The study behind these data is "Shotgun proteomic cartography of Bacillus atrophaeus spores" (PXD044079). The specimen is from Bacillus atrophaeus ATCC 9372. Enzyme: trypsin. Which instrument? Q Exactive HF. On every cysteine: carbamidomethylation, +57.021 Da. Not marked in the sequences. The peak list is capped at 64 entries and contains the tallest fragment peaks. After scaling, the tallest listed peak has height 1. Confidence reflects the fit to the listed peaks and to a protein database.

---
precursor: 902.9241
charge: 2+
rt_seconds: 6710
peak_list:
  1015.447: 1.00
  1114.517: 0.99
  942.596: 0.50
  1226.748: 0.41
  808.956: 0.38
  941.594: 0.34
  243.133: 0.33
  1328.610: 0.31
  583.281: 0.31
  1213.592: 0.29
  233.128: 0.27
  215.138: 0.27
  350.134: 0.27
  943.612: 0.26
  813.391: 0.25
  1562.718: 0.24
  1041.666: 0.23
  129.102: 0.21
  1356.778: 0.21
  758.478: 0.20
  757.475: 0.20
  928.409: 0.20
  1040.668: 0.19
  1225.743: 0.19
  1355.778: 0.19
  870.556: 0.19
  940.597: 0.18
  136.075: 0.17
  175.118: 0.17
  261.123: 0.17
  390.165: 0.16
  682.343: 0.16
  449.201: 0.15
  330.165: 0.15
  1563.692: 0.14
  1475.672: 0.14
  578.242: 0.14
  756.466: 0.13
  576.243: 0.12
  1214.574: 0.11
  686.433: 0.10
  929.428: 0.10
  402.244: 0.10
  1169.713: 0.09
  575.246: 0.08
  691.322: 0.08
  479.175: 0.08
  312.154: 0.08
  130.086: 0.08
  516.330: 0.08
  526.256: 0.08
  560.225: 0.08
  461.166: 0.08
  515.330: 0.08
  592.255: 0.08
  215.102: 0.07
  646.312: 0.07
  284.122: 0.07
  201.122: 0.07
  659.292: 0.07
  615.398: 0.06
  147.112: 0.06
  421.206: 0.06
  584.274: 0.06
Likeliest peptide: IESFDVVSDMVGSTYR
Assignment confidence: 99%
Chemical formula: C78H121N19O28S
Error: -0.7 ppm
Bond coverage: 12 of 15
Source protein: Gluconate kinase (BATR1942_18015, A0ABN3ZFA5)
Protein positions: 455-470
Precursor neutral mass: 1803.834 Da
Residues the ladder does not order: I1-E2, S13-Y15
Fragment assignments: 175.118 y(1); 526.256 y(4); 583.281 y(5); 682.343 y(6); 813.391 y(7); 928.409 y(8); 1015.447 y(9); 1114.517 y(10); 1213.592 y(11); 1328.610 y(12); 1475.672 y(13); 1562.718 y(14); 243.133 b(2); 330.165 b(3); 592.255 b(5); 691.322 b(6); 312.154 b(3)-H2O; 215.138 a(2); 215.102 DV internal; 350.134 SFD internal; 449.201 SFDV internal; 479.175 ESFD internal; 136.075 immonium Y